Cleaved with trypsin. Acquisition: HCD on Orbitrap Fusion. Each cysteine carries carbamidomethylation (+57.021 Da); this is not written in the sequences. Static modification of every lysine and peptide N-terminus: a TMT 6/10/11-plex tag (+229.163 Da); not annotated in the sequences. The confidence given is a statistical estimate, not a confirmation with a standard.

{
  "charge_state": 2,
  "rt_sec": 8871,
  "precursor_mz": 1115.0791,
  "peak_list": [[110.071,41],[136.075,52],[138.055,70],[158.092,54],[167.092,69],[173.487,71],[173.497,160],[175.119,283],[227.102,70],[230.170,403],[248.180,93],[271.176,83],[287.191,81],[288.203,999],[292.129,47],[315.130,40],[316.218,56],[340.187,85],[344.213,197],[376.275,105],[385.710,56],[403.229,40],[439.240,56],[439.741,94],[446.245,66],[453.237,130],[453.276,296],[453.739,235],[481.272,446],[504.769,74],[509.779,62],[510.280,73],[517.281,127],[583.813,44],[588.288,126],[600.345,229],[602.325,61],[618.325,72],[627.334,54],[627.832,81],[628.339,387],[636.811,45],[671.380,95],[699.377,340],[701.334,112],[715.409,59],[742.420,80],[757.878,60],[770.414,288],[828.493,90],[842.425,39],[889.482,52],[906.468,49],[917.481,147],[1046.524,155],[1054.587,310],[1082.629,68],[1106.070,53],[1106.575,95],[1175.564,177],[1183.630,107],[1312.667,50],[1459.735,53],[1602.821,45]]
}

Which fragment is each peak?
175.119: y1, 288.203: y2, 403.229: y3, 602.325: y5, 715.409: y6, 828.493: y7, 1054.587: y9, 1183.630: y10, 1312.667: y11, 1459.735: y12, 287.191: b1, 344.213: b2, 481.272: b3, 628.339: b4, 699.377: b5, 770.414: b6, 917.481: b7, 1046.524: b8, 1175.564: b9, 588.288: b9²⁺, 636.811: b10²⁺, 701.334: b11²⁺, 757.878: b12²⁺, 158.092: y1-NH3, 271.176: y2-NH3, 316.218: a2, 453.276: a3, 600.345: a4, 671.380: a5, 742.420: a6, 889.482: a7, 1106.070: precursor-H2O²⁺, 227.102: int EP, 315.130: int AQD, 340.187: int PEL, 110.071: immonium H, 230.170: cleaved tag, 1106.575: precursor-H2O²⁺ isotope

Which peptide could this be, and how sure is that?
GGHFAAFEEPELLAQDIR
Posterior probability: 99%
Lower-ranked matches: none close

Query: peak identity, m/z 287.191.
The ion b1 accounts for m/z 287.191: the first residue (G), charge 1+.

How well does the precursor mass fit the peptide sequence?
The mass error is +0.3 ppm, as the calculated m/z is 1115.0787.

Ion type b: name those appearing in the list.
b1, b2, b3, b4, b5, b6, b7, b8, b9, b10, b11 and b12.